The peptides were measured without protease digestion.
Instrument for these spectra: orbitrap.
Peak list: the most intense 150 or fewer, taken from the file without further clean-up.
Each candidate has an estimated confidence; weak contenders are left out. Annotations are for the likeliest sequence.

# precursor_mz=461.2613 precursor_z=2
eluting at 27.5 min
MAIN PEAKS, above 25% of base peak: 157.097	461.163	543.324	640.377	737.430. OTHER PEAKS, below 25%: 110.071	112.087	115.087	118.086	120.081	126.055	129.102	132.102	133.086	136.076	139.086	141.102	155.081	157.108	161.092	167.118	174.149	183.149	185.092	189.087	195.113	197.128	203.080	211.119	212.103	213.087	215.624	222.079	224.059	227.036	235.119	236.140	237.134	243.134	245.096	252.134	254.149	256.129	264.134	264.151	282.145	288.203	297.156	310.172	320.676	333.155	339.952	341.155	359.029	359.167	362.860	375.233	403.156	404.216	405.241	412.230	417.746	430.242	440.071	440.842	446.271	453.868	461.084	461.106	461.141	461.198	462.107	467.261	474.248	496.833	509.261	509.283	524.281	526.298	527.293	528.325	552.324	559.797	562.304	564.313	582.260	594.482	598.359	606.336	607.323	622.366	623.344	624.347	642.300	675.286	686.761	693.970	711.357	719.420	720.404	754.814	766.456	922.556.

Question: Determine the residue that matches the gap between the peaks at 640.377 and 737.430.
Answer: Observed difference: 97.053. Matching residue: proline (P). Residue mass: 97.053.

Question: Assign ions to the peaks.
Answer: 132.102 is y1 +L | 288.203 is y2 +R | 375.233 is y3 +S | 446.271 is y4 +A | 543.324 is y5 +P | 640.377 is y6 +P | 737.430 is y7 +P | 417.746 is y8++ +P | 185.092 is b2 +SP | 282.145 is b3 +P | 526.298 is y5-NH3 | 622.366 is y6-H2O | 719.420 is y7-H2O | 720.404 is y7-NH3 | 264.134 is b3-H2O | 157.097 is a2 | 254.149 is a3 | 167.118 is internal PP-CO | 195.113 is internal PP | 256.129 is internal PAS | 412.230 is internal PASR | 509.283 is internal PPASR | 606.336 is internal PPPASR | 112.087 is imm. R-NH3

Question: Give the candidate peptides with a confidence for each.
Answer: SPPPPASRL, 99%

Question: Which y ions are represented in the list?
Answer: y1, y2, y3, y4, y5, y6, y7 and y8.